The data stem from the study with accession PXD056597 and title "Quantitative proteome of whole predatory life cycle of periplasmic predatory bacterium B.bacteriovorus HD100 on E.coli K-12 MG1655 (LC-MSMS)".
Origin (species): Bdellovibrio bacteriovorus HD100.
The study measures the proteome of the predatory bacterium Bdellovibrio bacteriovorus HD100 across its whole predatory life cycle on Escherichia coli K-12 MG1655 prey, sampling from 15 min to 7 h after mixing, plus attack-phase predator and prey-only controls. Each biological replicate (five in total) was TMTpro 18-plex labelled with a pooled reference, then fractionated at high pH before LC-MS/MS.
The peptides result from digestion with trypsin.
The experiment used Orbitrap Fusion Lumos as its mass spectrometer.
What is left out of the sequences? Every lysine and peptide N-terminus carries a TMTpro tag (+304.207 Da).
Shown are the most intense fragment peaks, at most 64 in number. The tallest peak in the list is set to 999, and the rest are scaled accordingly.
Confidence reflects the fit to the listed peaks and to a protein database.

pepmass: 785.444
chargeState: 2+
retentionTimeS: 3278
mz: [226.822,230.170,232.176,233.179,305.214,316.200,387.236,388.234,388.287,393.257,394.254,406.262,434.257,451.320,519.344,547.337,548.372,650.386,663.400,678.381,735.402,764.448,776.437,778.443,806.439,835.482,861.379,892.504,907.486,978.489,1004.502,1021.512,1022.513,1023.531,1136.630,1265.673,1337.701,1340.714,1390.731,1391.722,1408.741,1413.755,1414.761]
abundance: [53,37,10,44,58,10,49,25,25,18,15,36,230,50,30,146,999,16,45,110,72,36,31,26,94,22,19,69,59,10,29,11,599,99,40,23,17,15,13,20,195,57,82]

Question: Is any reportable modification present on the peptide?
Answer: None.

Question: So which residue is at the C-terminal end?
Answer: Residue: lysine (K).

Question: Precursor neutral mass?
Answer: Result 1568.873 Da; calc: (m/z − 1.00728) × 2.

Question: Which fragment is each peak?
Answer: y1 451.320, y2 548.372, y3 663.400, y4 764.448, y5 835.482, y6 892.504, y8 1136.630, b1 434.257, b2 547.337, b3 678.381, b4 735.402, b5 806.439, b6 907.486, b7 1022.513, b7-H2O 1004.502, a1 406.262, a2 519.344, a3 650.386, a5 778.443, precursor-H2O²⁺ 776.437, tag ion 305.214

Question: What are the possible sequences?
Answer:
1. EIMGATDPK (99%)

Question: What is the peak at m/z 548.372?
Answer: m/z 548.372 = y2; the last 2 residues (PK), charge 1+.